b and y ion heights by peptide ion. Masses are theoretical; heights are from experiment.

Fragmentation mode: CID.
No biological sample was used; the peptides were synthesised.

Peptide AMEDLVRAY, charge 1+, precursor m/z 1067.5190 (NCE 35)
409.219 3 y3
447.154 3 b4
508.288 3 y4
560.238 7 b5
621.372 100 y5
659.307 6 b6
736.399 42 y6
815.408 47 b7
865.441 4 y7
886.445 21 b8
996.482 2 y8

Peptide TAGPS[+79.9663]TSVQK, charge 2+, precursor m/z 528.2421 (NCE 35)
173.092 8 b2
230.114 5 b3
275.171 4 y2
365.163 3 y6^2
374.240 3 y3
413.689 22 y7^2
442.200 100 y8^2
461.272 10 y4
477.718 9 y9^2
494.165 2 b5
562.320 6 y5
729.318 4 y6
781.313 1 b8
826.371 8 y7
883.392 32 y8
909.371 4 b9

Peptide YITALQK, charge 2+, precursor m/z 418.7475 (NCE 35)
277.155 37 b2
378.202 3 b3
388.255 3 y3
459.293 5 y4
560.340 100 y5
562.324 2 b5
673.424 5 y6
690.382 2 b6